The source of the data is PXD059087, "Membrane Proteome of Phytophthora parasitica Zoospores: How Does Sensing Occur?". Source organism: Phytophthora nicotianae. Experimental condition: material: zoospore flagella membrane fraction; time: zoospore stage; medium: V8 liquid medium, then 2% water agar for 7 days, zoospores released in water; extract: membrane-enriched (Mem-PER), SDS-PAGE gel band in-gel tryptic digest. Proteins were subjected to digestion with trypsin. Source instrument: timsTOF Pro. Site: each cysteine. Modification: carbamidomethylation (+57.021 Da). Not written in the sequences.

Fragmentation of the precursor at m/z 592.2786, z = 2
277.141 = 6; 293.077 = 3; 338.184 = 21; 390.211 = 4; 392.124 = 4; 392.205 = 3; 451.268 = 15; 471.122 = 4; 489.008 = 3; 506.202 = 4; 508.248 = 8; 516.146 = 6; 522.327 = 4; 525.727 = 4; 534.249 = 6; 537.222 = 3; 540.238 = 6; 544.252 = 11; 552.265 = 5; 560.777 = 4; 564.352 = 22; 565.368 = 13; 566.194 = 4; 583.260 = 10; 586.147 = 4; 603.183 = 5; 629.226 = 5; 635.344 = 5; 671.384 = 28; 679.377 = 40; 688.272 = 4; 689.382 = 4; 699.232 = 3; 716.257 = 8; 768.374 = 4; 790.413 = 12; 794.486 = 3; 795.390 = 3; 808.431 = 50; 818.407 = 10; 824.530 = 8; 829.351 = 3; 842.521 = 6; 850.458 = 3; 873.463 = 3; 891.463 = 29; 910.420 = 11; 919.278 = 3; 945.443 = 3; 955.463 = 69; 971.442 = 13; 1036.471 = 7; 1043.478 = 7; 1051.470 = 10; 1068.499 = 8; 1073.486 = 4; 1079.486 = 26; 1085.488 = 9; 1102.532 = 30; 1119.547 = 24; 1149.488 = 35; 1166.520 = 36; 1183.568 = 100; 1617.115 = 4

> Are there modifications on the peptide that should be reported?
Yes. To be listed: oxidation on M3.

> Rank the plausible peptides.
* NNM[Oxidation]EDILYR | very high, 99%

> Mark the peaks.
338.184: y2
451.268: y3
564.352: y4
679.377: y5
808.431: y6
955.463: y7
790.413: y6-H2O
891.463: y7-CH4SO
603.183: b5-NH3
716.257: b6-NH3
829.351: b7-NH3